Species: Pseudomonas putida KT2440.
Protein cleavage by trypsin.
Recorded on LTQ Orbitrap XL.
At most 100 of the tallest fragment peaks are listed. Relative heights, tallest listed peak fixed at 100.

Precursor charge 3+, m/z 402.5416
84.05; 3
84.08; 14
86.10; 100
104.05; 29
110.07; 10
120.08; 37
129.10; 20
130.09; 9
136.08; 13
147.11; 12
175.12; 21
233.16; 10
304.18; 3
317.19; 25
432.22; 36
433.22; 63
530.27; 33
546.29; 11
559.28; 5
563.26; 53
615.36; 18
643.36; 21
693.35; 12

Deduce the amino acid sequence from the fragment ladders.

Precursor m/z 402.5416 at 3+ works out to 1204.603 Da neutral mass.

From a start of water plus a proton (19.018), the y ions read from the C-terminal end:
y1 175.12: +156.10 = R
y3 317.19: +142.07 = perhaps A + A
y4 432.22: +115.03 = D
y5 563.26: +131.04 = M
The whole peptide (MH+) lies 642.35 above the last y ion, matching a gap (residues unknown)

We read the b series from the N-terminus, starting from a proton (1.007):
b2 304.18: +303.17 = a gap consistent with F + R
b3 433.22: +129.04 = E
b4 530.27: +97.05 = P
b5 643.36: +113.09 = L/I

From these steps alone: {303.17}EPLMD{142.07}R. Mass does not tell L from I, so L stands for either.

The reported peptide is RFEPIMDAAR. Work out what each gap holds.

303.17: RF, 303.170 by calculation
142.07: AA, 142.074 by calculation
Its calculated mass is 1204.602 Da, and the precursor gives 1204.603.

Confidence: 99%
Explained peaks:
- y1, 175.12
- y3, 317.19
- y4, 432.22
- y5, 563.26
- b2, 304.18
- b3, 433.22
- b4, 530.27
- b5, 643.36
- a5, 615.36
- imm. E-H2O, 84.05
- imm. L/I, 86.10
- imm. M, 104.05
- imm. F, 120.08